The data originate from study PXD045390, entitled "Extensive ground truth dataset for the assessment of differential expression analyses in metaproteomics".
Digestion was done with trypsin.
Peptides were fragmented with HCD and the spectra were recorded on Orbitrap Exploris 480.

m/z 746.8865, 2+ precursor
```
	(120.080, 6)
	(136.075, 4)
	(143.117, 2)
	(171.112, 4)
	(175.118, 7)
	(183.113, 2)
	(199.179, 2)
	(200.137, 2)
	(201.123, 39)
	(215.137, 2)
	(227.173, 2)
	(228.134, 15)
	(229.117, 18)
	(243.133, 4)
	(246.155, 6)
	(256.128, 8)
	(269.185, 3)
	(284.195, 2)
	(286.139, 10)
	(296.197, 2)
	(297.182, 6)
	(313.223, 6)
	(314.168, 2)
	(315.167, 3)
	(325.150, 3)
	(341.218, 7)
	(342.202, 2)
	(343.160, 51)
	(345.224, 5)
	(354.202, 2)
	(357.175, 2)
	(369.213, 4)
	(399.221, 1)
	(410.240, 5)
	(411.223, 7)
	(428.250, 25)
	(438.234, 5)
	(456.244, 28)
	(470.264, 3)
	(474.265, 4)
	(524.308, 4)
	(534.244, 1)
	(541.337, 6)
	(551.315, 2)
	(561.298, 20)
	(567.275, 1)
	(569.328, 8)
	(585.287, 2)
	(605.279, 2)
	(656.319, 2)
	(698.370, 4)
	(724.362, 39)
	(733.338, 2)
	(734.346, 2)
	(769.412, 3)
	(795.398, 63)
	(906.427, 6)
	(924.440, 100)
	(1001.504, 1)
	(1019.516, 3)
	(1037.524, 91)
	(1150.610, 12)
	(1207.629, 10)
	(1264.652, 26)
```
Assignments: 175.12: y1 | 246.16: y2 | 345.22: y3 | 474.27: y4 | 561.30: y5 | 724.36: y6 | 795.40: y7 | 924.44: y8 | 1037.52: y9 | 1150.61: y10 | 1207.63: y11 | 1264.65: y12 | 229.12: b2 | 286.14: b3 | 343.16: b4 | 456.24: b5 | 569.33: b6 | 698.37: b7 | 769.41: b8 | 906.43: y8-H2O | 325.15: b4-H2O | 438.23: b5-H2O | 551.32: b6-H2O | 201.12: a2 | 315.17: a4 | 428.25: a5 | 541.34: a6 | 143.12: internal LG-CO | 171.11: internal LG | 199.18: internal LL-CO | 215.14: internal LE-CO | 227.17: internal LL | 228.13: internal LGG | 243.13: internal LE | 284.20: internal GLL | 314.17: internal LEA | 341.22: internal LGGL | 136.08: imm Y
Rank 1: DLGGLLEAYSEVAR [very high, 99%]
Molecular formula: C65H105N17O23
Theoretical neutral mass: 1491.7569 Da
Matched intensity: 89%
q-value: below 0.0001
Observed mass: 1491.758 Da
Order not fixed by the main ion series: D1-L2